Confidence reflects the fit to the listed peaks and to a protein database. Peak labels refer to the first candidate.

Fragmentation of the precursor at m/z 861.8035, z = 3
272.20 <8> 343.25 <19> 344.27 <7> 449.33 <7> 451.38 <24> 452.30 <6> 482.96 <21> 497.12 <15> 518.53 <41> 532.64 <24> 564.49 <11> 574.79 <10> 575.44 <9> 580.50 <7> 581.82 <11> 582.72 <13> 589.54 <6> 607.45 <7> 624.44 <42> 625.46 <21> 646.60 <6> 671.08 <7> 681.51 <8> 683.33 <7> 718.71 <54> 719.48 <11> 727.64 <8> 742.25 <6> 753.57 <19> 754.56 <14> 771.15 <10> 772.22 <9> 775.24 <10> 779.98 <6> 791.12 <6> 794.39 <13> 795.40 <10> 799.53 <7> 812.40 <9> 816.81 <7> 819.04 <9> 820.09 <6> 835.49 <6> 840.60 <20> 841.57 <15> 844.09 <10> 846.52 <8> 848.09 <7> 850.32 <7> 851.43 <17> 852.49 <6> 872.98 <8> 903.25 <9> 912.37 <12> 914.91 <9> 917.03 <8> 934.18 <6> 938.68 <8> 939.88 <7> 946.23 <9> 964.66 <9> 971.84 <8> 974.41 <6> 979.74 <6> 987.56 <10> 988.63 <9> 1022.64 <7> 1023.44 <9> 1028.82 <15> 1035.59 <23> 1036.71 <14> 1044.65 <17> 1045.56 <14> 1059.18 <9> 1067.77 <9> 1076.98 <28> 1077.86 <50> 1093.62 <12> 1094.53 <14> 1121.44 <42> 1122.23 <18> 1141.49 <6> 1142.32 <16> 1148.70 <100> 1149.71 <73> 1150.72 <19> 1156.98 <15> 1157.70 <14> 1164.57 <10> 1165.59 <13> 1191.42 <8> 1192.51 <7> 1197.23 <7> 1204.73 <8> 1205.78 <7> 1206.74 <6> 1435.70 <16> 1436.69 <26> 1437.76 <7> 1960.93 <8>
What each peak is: y2 +PR 272.20 | y3 +A 343.25 | y6 +PLA 624.44 | y7 +E 753.57 | y8 +S 840.60 | y9 +F 987.56 | y10 +G 1044.65 | y13 +PFF 1435.70 | y13 2+ 718.71 | y14 2+ +L 775.24 | b5 851.43 | b6 +L 964.66 | b6 2+ 482.96 | b7 +A 1035.59 | b7 2+ 518.53 | b8 +L 1148.70 | b18 2+ 1121.44 | b19 2+ +A 1156.98 | a2 449.33 | b15-H2O 2+ or y18-H2O 2+ 971.84 | y6 isotope 625.46 | b5 isotope 852.49 | b7 isotope 1036.71 | y10 isotope 1045.56 | b8 isotope 1149.71
What it could be:
* [TMTpro]-N[Deamidated]GFLNLALPFFGFSEPLAAPR (65%)
* [TMTpro]-NGFLN[Deamidated]LALPFFGFSEPLAAPR (30%)
The peaks do not settle the modification site.
Species: Homo sapiens | Neutral mass: 2582.389 Da

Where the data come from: Biological source: Homo sapiens. The proteins had been digested by trypsin. Instrument used: Orbitrap Fusion Lumos. Fragmentation used: CID. Fragment masses are of low resolution, good to about 0.5 m/z.